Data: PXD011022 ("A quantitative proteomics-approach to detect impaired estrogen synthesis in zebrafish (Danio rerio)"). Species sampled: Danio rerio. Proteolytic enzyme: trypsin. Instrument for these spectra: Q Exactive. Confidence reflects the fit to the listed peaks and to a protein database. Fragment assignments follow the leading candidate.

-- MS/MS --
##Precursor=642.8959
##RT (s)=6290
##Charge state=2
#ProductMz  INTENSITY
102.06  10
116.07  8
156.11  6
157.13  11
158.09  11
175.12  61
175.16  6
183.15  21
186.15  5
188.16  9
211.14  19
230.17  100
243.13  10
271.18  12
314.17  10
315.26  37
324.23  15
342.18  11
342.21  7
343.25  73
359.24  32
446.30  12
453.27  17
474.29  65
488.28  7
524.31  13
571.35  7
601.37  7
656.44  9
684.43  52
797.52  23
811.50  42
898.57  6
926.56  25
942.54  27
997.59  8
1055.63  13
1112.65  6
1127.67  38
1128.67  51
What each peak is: y1 +R 175.12, y3 +AI 359.24, y4 +E 488.28, y5 +L 601.37, y7 +PI 811.50, y8 +M 942.54, b1 +(tmt)-L 343.25, b2 +M 474.29, b3 +P 571.35, b4 +I 684.43, b5 +L 797.52, b6 +E 926.56, b7 +A 997.59, y1-17 158.09, y2-17 271.18, y3-17 342.21, a1 315.26, a2 446.30, a4 656.44, a6 898.57, internal PI-28 183.15, internal PI 211.14, internal LE 243.13, internal LEA 314.17, internal PIL 324.23, internal MPI 342.18, internal PILE 453.27, internal PILEA 524.31, imm E 102.06, whole tag 230.17
Best match: (tmt)-LMPILEAIR
Probability: 99%
Alternative assignments: nothing close
PTMs: a TMT 6/10/11-plex tag on the N-terminus; Cleavages seen: 8 of 8; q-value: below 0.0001; Protein match: Apolipoprotein A-Ib (apoa1b, A0A0R4IKF0); Taxon: Danio rerio; Measured neutral mass: 1283.777 Da; Residues the ladder does not order: none